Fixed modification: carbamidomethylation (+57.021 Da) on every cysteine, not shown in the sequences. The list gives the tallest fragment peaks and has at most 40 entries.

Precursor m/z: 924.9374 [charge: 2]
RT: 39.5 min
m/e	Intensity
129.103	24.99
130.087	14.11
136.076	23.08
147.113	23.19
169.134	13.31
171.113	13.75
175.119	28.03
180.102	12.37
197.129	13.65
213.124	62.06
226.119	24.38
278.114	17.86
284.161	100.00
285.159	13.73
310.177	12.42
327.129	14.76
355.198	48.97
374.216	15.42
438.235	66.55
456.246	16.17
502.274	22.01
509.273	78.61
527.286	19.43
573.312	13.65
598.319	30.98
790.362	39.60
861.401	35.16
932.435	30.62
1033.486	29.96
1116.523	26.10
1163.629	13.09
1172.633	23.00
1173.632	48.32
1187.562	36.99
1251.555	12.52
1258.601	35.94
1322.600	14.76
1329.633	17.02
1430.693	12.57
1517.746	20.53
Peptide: [Acetyl]-AVAATAAAM[Oxidation]TAAGCAGAGAAR
Assignment confidence: 99%
Competing matches: none in contention
Molecular formula: C73H125N25O27S2
Calculated monoisotopic mass: 1847.8618 Da
Error: -0.8 ppm
Share of listed intensity explained: 71%
Bonds covered: 14 of 20
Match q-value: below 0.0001
Protein match: ADP-ribosylhydrolase ARH3 (ADPRS, A0ABI7ZRU0)
Position in protein: 2-22
Species: Felis catus
Residues the ladder does not order: A1-V2, A8-M9, G13-C14, G16-A17, G18-A20
Marked peaks: 175.119 (y1); 374.216 (y4); 502.274 (y6); 573.312 (y7); 790.362 (y9); 861.401 (y10); 932.435 (y11); 1033.486 (y12); 1251.555 (y14); 1322.600 (y15); 213.124 (b2); 284.161 (b3); 355.198 (b4); 456.246 (b5); 527.286 (b6); 598.319 (b7); 1116.523 (y13-CH4SO); 1187.562 (y14-CH4SO); 1258.601 (y15-CH4SO); 1329.633 (y16-CH4SO); 438.235 (b5-H2O); 509.273 (b6-H2O); 171.113 (internal VA)

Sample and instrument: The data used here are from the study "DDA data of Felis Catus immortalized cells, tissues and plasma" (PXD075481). The sample material stems from Felis catus. Resource study building a PeptideAtlas of the domestic cat proteome from immortalized feline cell lines, several tissues and serum using DDA proteomics. Tissues come from a single healthy cat, acquired as technical replicate runs; the aim is identification coverage, not comparison between groups. Tissue homogenized in 8 M urea, reduced (TCEP), alkylated (iodoacetamide), trypsin digested, C18 cleaned; nanoLC DDA on Q Exactive HF, mostly 4 h gradients, three replicate runs per tissue. The sample: material: brain tissue; health: healthy. The enzyme used for digestion was trypsin. Data were collected with HCD fragmentation on Q Exactive HF.